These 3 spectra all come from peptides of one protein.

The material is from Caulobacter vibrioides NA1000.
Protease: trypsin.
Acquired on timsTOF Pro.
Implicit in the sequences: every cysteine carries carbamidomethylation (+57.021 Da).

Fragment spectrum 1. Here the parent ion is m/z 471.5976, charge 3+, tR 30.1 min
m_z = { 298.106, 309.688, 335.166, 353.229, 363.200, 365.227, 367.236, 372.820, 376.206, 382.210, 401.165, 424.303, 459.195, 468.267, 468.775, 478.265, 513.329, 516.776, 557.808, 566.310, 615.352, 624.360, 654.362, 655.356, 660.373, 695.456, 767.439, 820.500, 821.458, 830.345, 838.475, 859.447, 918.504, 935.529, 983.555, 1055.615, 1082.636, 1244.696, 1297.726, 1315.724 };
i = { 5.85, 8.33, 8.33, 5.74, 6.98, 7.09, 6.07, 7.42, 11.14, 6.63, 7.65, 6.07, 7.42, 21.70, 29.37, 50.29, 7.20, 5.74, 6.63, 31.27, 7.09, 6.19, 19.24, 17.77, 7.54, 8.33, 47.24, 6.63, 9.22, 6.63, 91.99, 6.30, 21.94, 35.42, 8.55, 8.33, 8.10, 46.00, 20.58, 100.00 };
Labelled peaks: y4 (478.265), y9++ (516.776), y10++ (566.310), y11 (1244.696), y12 (1315.724), b7++ (367.236), b8 (820.500), b9 (935.529), b9++ (468.267), y3-H2O (363.200), y12-H2O (1297.726), b9-NH3 (918.504), int. VRP (353.229)
Call: PAIVRPVSDPFSK (confident, 99%)

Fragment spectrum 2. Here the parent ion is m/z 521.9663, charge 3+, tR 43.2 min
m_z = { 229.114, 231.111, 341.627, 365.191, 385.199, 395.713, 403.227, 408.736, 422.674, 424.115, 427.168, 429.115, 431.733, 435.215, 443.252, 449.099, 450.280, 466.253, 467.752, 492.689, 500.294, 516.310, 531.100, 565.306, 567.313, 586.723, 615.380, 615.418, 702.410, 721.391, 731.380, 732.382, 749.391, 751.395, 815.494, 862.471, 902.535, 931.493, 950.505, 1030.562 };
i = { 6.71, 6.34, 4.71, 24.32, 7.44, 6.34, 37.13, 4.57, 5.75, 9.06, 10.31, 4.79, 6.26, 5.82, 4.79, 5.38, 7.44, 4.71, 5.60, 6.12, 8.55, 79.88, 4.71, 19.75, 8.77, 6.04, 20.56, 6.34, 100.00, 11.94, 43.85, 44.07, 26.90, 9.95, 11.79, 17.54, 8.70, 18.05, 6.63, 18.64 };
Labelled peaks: y3 (403.227), y4 (516.310), y5 (615.380), y6 (702.410), y7 (815.494), y9++ (500.294), b3 (365.191), b5 (565.306), b7 (749.391), b8 (862.471), y8-NH3++ (443.252), b7-H2O (731.380), b9-H2O (931.493), b9-H2O++ (466.253), b10-H2O (1030.562), a7 (721.391)
Call: LHNLSPSISVLLDR (confident, 99%)

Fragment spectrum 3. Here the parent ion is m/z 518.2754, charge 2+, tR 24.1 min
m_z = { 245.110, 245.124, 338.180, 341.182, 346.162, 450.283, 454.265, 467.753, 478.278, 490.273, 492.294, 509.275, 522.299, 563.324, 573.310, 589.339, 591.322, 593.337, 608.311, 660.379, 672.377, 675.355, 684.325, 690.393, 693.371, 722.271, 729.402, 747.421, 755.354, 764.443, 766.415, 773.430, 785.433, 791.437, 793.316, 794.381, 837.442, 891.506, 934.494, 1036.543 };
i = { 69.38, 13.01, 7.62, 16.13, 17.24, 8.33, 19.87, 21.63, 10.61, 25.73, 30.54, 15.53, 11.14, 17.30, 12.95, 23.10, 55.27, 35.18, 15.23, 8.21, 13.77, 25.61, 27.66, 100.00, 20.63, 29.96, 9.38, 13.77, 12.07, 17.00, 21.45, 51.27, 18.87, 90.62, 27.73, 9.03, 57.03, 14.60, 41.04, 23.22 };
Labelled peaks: y2 (245.110), y3 (346.162), y7 (766.415), y8 (837.442), y9 (934.494), y9++ (467.753), b4 (341.182), b5 (454.265), b6 (591.322), b7 (690.393), b8 (791.437), b6-H2O (573.310), b7-H2O (672.377), b8-H2O (773.430), a6 (563.324), prec-H2O++ (509.275), int. HVT (338.180), int. PAAIH (490.273)
Call: TPAAIHVTPE (confident, 99%)

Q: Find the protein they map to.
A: Phosphogluconate dehydratase (edd, A0A0H3CB86).

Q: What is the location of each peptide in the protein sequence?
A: PAIVRPVSDPFSK (406-418), LHNLSPSISVLLDR (489-502), TPAAIHVTPE (521-530).

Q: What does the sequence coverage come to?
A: They cover 37 of 602 residues (6%).